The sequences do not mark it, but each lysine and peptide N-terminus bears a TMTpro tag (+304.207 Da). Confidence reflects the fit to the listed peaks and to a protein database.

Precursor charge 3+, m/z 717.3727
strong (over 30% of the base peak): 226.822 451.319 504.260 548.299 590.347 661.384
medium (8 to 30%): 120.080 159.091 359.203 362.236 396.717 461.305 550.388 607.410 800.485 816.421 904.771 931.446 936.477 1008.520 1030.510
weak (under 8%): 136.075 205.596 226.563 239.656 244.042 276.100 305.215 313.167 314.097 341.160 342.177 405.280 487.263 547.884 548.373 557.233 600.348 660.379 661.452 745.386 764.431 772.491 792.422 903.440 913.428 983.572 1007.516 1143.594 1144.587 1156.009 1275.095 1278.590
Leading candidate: GADLM[+15.9949]QALVDSELQPSR
Assignment confidence: 0.99
PTMs: oxidation on M5
Chemical formula: C84[13C]7H153N23[15N]2O32S
Calculated mass: 2149.1010 Da
Precursor error: -2.2 ppm
Intensity explained: 34%
Backbone bonds with an ion: 11 of 16
Measured neutral mass: 2149.096 Da
Explained peaks: y3+ = 359.203 | y4+ = 487.263 | y5+ = 600.348 | y7+ = 816.421 | y8+ = 931.446 | y9+ = 1030.510 | y10+ = 1143.594 | b1+ = 362.236 | b3+ = 548.299 | b4+ = 661.384 | b6+ = 936.477 | b7+ = 1007.516 | y3-NH3+ = 342.177 | a2+ = 405.280 | whole tag = 305.215 | y10+ isotope = 1144.587

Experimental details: Digestion of the proteins employed trypsin. MS instrument: Orbitrap Fusion Lumos.